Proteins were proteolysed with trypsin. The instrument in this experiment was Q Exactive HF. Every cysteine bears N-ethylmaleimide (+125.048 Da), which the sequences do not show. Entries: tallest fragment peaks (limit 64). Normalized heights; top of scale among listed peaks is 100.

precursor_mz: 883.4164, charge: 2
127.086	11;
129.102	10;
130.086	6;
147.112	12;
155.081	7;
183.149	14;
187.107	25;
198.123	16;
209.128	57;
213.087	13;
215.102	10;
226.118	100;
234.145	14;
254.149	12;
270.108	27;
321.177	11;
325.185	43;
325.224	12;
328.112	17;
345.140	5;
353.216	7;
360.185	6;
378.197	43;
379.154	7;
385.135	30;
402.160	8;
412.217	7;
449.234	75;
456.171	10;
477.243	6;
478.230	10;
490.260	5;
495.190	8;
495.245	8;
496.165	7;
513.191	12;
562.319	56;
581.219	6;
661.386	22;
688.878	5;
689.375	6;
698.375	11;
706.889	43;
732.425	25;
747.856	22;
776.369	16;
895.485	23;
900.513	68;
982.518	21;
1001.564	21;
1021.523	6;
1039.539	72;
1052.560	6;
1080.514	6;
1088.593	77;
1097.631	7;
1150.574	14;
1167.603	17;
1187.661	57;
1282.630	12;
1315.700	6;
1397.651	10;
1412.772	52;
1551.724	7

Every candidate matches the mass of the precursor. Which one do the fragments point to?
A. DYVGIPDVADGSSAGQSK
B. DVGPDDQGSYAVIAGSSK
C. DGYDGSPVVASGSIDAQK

The answer is B.

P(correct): 0.99
Marked peaks:
- y1-18, 129.102
- y1-17, 130.086
- y1, 147.112
- a2, 187.107
- b2, 215.102
- y2, 234.145
- int. VGP, 254.149
- int. GPD, 270.108
- y3, 321.177
- int. PDD, 328.112
- y4-18, 360.185
- y4, 378.197
- int. GPDD, 385.135
- y5, 449.234
- int. PDDQ, 456.171
- int. PDDQG, 513.191
- y6, 562.319
- b6-18, 581.219
- y7, 661.386
- y8, 732.425
- y15^2+, 747.856
- y16^2+, 776.369
- y9, 895.485
- y10, 982.518
- y11-18, 1021.523
- y11, 1039.539
- y12-17, 1150.574
- y12, 1167.603
- y13, 1282.630
- y14, 1397.651
- y16, 1551.724